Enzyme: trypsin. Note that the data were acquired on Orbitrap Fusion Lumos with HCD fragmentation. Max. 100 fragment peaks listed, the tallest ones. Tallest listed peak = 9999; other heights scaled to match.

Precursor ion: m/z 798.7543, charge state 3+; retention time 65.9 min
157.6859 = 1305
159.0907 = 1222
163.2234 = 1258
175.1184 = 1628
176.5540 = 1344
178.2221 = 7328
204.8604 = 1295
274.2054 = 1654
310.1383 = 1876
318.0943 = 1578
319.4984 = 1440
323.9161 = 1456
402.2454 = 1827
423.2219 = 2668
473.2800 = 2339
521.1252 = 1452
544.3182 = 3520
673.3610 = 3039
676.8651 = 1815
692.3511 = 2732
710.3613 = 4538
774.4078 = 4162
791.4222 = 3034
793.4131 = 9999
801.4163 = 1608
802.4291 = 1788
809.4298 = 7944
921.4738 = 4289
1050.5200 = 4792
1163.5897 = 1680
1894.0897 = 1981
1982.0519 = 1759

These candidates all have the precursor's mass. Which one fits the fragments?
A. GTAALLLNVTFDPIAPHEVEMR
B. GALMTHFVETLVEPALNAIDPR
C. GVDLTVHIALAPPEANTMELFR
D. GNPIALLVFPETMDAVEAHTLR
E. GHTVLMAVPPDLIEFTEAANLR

Best fit: E

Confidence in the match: very high
Ions assigned: 793.4131 (y14^2), 809.4298 (b8), 1050.5200 (y9), 710.3613 (b7), 921.4738 (y8), 774.4078 (y7), 544.3182 (y5), 673.3610 (y6), 791.4222 (b8-H2O), 692.3511 (b7-H2O), 423.2219 (internal PPDL), 473.2800 (y4), 310.1383 (internal PPD), 402.2454 (y3), 1982.0519 (y18-H2O), 1163.5897 (y10), 175.1184 (y1)